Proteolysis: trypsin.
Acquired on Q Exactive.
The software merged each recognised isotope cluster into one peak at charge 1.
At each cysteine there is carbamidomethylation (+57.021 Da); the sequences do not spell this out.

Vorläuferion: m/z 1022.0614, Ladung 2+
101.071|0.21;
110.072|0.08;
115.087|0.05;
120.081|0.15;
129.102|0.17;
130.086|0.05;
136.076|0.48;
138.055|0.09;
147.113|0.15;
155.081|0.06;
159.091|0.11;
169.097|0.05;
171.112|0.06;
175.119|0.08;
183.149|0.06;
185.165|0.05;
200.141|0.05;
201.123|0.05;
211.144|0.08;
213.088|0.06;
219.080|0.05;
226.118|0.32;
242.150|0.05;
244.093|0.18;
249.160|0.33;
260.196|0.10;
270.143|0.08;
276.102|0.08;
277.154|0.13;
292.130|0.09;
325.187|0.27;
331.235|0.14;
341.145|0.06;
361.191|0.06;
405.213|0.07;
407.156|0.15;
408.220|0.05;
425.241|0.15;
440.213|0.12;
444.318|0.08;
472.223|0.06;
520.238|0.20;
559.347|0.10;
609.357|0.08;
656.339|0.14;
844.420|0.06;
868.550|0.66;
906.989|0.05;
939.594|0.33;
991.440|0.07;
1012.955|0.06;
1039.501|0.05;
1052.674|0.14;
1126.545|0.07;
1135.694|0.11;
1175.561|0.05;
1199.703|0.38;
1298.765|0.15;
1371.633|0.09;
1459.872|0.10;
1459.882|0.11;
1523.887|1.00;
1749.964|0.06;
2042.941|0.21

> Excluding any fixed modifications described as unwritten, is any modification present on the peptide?
Yes, list oxidation on M8.

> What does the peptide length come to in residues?
The peptide has 18 residues.

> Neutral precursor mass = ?
The calculation (m/z − 1.00728) × 2 returns 2042.108 Da.

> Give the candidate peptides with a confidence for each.
IYQDPQVM(ox)LAPLVDIALK
Estimated probability: 0.99

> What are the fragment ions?
101.071 is imm. Q | 129.102 is y1-H2O | 130.086 is y1-NH3 | 136.076 is imm. Y | 147.113 is y1 | 169.097 is internal AP | 183.149 is internal PL-CO | 211.144 is internal PL | 213.088 is internal DP | 226.118 is internal PQ | 244.093 is internal QD | 249.160 is a2 | 260.196 is y2 | 277.154 is b2 | 292.130 is internal YQ | 325.187 is internal PQV | 331.235 is y3 | 341.145 is internal QDP | 405.213 is b3 | 407.156 is internal YQD | 425.241 is internal PLVD | 440.213 is internal DPQV | 444.318 is y4 | 472.223 is internal PQVM(ox) | 520.238 is b4 | 559.347 is y5 | 609.357 is internal PLVDIA | 656.339 is internal PQVM(ox)LA | 844.420 is b7 | 868.550 is y8 | 939.594 is y9 | 991.440 is b8 | 1052.674 is y10 | 1175.561 is b10 | 1199.703 is y11 | 1298.765 is y12 | 1459.882 is y14-CH4SO | 1523.887 is y14 | 1749.964 is y16-NH3

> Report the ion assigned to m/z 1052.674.
The identity of the m/z 1052.674 peak is y10: the last 10 residues (LAPLVDIALK), charge 1+.

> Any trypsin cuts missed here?
None present.